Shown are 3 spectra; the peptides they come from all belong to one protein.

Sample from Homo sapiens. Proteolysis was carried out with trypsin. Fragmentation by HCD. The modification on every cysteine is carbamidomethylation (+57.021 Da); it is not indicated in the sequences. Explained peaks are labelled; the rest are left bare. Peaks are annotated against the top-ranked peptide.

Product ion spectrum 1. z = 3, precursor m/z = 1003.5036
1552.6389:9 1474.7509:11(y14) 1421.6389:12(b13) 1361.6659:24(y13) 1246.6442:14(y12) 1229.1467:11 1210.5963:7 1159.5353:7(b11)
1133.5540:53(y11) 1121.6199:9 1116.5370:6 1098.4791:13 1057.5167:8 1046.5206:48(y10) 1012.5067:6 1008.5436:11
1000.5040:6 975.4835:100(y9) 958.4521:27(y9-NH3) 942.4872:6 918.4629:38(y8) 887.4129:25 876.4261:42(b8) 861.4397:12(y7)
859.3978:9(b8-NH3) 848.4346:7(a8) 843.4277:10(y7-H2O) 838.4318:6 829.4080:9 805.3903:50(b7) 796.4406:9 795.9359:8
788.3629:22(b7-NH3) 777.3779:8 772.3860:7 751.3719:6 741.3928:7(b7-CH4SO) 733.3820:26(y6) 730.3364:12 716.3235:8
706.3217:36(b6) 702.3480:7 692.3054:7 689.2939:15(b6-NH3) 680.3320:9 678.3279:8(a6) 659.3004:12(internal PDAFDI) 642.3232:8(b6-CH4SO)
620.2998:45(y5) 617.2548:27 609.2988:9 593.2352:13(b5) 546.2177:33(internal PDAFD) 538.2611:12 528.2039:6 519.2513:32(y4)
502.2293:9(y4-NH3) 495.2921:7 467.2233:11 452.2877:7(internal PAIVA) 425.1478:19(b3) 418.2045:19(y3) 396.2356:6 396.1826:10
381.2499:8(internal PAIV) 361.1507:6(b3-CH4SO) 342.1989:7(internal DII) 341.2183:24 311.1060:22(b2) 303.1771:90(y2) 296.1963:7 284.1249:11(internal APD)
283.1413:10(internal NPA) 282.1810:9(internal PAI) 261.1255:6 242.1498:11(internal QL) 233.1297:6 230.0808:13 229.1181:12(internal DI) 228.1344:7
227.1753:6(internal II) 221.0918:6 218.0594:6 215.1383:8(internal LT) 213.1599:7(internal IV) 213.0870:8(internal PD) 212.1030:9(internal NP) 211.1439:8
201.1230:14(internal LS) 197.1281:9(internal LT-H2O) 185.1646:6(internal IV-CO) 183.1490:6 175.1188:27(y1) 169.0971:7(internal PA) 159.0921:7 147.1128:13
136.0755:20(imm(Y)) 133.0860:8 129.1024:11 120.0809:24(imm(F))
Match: YM(+15.99)NPAIVAPDAFDIIDLSAGGQLTTDQR
Reliability: 0.90

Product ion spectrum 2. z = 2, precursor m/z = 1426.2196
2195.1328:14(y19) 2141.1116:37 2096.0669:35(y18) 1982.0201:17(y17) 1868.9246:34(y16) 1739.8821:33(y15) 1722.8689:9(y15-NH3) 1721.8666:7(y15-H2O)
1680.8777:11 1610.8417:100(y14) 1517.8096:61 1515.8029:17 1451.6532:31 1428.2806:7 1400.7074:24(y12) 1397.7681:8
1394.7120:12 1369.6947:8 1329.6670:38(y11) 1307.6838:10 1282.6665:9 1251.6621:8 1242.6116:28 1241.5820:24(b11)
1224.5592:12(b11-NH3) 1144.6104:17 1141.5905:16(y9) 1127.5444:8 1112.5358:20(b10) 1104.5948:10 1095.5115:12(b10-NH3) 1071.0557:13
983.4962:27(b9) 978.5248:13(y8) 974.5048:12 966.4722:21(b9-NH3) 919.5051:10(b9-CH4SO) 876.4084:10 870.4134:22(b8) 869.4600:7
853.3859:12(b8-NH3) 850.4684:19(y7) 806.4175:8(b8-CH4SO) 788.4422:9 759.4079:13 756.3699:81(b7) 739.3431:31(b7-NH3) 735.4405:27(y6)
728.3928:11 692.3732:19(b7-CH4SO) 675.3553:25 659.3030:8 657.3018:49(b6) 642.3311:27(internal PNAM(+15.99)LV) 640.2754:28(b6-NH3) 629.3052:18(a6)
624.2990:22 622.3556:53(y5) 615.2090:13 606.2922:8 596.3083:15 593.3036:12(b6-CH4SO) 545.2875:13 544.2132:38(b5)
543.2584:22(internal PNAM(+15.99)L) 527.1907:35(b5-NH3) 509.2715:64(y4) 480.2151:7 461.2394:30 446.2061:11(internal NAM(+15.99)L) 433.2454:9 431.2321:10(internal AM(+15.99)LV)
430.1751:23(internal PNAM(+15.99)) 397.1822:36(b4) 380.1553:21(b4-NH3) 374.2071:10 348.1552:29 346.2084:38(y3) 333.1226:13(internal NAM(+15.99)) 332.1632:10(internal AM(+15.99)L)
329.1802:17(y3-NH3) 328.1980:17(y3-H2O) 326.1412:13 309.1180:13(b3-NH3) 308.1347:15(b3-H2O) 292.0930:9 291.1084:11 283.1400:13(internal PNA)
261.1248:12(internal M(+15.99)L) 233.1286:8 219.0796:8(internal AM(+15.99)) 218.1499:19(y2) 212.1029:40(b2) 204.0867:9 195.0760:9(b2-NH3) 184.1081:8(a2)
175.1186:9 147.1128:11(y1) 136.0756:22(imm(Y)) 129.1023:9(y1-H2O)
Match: NPNAM(+15.99)LVNLEEPLASTYQDILYQAK
Reliability: 0.99

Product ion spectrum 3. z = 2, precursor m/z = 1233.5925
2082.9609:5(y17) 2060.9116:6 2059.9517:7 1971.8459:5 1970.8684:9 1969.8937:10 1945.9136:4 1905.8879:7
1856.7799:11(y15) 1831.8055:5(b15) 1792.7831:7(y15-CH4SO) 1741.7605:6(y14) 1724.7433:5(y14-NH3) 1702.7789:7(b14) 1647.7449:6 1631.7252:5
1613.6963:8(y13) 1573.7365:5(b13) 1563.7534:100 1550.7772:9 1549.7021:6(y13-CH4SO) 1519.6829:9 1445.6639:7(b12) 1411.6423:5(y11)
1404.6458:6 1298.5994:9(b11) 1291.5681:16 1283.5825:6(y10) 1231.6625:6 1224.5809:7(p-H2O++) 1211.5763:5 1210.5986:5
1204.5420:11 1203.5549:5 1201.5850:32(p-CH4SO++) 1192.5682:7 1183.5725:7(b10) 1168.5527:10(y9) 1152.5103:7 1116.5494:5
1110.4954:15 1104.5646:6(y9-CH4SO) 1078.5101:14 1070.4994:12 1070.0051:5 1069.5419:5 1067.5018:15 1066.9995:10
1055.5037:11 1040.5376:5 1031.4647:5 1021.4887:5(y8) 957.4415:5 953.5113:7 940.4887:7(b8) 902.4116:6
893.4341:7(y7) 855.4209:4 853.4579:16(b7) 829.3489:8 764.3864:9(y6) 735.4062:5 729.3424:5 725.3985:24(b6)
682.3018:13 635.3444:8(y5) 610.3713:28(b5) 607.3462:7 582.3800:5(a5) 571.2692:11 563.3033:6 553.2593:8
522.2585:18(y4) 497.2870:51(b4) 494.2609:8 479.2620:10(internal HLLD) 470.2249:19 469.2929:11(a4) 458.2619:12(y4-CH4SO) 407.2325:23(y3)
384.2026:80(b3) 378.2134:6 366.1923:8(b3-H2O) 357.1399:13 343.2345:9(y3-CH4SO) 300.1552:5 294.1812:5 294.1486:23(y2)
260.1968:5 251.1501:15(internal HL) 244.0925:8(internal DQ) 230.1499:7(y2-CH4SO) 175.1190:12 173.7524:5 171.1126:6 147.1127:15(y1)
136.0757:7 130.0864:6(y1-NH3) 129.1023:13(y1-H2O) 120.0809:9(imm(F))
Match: FVHLLDQSDQDFQEELDLM(+15.99)K
Reliability: 0.90

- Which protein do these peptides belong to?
  Ras GTPase-activating-like protein IQGAP1 (IQGAP1, P46940).